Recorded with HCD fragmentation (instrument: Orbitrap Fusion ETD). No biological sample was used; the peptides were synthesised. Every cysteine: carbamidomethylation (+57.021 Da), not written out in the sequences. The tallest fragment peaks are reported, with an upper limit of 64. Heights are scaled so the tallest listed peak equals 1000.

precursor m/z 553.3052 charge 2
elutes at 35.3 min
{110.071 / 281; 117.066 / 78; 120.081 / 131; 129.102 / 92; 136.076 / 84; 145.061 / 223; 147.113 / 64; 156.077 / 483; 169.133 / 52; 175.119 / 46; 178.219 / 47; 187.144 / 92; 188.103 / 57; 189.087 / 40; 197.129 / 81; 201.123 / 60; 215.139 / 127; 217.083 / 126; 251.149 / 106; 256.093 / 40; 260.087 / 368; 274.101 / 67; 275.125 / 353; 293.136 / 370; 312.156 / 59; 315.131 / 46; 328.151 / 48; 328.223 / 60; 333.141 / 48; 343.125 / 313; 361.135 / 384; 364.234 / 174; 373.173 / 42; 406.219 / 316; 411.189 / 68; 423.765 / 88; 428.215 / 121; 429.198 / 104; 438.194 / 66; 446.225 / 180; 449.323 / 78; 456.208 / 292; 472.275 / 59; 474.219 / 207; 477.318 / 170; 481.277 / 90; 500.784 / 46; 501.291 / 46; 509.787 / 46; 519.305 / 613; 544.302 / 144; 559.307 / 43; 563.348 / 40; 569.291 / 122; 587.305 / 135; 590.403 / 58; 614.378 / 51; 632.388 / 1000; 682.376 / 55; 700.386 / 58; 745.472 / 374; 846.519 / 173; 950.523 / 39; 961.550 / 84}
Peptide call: SGDTLLLLHH
Estimated confidence: firm
Mods: none
Mass error: +2.8 ppm
Intensity explained: 85%
Cleavage: one end was not made by the enzyme
Annotated peaks:
110.071 → immonium H
117.066 → a2
145.061 → b2
156.077 → y1
187.144 → internal TL-CO
189.087 → internal DT-CO
197.129 → internal TL-H2O
215.139 → internal TL
217.083 → internal DT
251.149 → internal LH
256.093 → internal GDT-H2O
260.087 → b3
274.101 → internal GDT
275.125 → y2-H2O
293.136 → y2
328.223 → internal TLL
333.141 → a4
343.125 → b4-H2O
361.135 → b4
364.234 → internal LLH
406.219 → y3
423.765 → y7²⁺
446.225 → a5
456.208 → b5-H2O
472.275 → y8-H2O²⁺
474.219 → b5
477.318 → internal LLLH
481.277 → y8²⁺
500.784 → y9-H2O²⁺
501.291 → y4-H2O
509.787 → y9²⁺
519.305 → y4
544.302 → prec-H2O²⁺
559.307 → a6
569.291 → b6-H2O
587.305 → b6
632.388 → y5
682.376 → b7-H2O
700.386 → b7
745.472 → y6
846.519 → y7
950.523 → b9
961.550 → y8